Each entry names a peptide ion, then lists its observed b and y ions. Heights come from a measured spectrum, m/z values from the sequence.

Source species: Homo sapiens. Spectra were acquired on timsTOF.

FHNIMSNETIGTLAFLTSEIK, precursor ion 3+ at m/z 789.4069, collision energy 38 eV
260.1969 : 25 = y_2; 285.1346 : 25 = b_2; 389.2395 : 45 = y_3; 399.1775 : 43 = b_3; 476.2715 : 51 = y_4;
512.2616 : 11 = b_4; 537.7373 : 26 = b_9++; 577.3192 : 91 = y_5; 590.3346 : 42 = y_11++; 594.2793 : 35 = b_10++;
622.7900 : 46 = b_11++; 643.3021 : 14 = b_5; 673.3139 : 33 = b_12++; 690.4033 : 53 = y_6; 729.8559 : 52 = b_13++;
730.3341 : 70 = b_6; 765.3745 : 65 = b_14++; 837.4716 : 43 = y_7; 844.3770 : 22 = b_7; 908.5088 : 100 = y_8;
973.4196 : 21 = b_8; 1021.5928 : 31 = y_9; 1074.4673 : 24 = b_9; 1122.6405 : 27 = y_10; 1179.6620 : 26 = y_11;
1187.5514 : 29 = b_10; 1244.5729 : 14 = b_11; 1292.7460 : 14 = y_12; 1345.6205 : 10 = b_12

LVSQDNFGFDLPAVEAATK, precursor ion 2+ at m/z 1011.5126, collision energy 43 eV
248.1605 : 43 = y_2; 300.1918 : 32 = b_3; 319.1976 : 32 = y_3; 390.2347 : 24 = y_4; 428.2504 : 55 = b_4;
519.2773 : 62 = y_5; 543.2773 : 38 = b_5; 618.3457 : 23 = y_6; 657.3203 : 31 = b_6; 689.3828 : 45 = y_7;
786.4356 : 99 = y_8; 804.3887 : 26 = b_7; 861.4101 : 100 = b_8; 899.5197 : 23 = y_9; 1008.4785 : 12 = b_9;
1014.5466 : 25 = y_10; 1123.5055 : 30 = b_10; 1161.6150 : 30 = y_11; 1218.6365 : 64 = y_12; 1236.5895 : 20 = b_11;
1365.7050 : 17 = y_13; 1404.6794 : 15 = b_13; 1479.7478 : 24 = y_14; 1503.7478 : 14 = b_14; 1632.7904 : 16 = b_15

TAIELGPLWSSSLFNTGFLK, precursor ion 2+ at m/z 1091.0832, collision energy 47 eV
286.1761 : 60 = b_3; 415.2187 : 94 = b_4; 464.2867 : 39 = y_4; 528.3028 : 54 = b_5; 565.3344 : 63 = y_5;
585.3243 : 87 = b_6; 679.3774 : 24 = y_6; 795.4611 : 41 = b_8; 826.4457 : 79 = y_7; 981.5404 : 29 = b_9;
1026.5619 : 27 = y_9; 1068.5724 : 100 = b_10; 1113.5939 : 22 = y_10; 1200.6259 : 24 = y_11; 1596.8420 : 32 = y_14;
1653.8635 : 23 = y_15

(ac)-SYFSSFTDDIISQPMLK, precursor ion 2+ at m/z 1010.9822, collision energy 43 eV
293.1132 : 92 = b_2; 440.1816 : 38 = b_3; 488.2901 : 62 = y_4; 527.2136 : 50 = b_4; 614.2457 : 59 = b_5;
616.3487 : 52 = y_5; 703.3807 : 100 = y_6; 761.3141 : 50 = b_6; 816.4648 : 48 = y_7; 862.3618 : 38 = b_7;
929.5488 : 86 = y_8; 1044.5758 : 50 = y_9; 1092.4156 : 50 = b_9; 1159.6028 : 49 = y_10; 1205.4998 : 54 = b_10;
1260.6504 : 45 = y_11; 1581.7828 : 28 = y_14

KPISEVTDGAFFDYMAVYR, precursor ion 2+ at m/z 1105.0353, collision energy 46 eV
339.2391 : 63 = b_3; 639.3283 : 48 = y_5; 654.3821 : 41 = b_6; 802.3916 : 100 = y_6; 998.5153 : 100 = b_10;
1339.6140 : 73 = y_11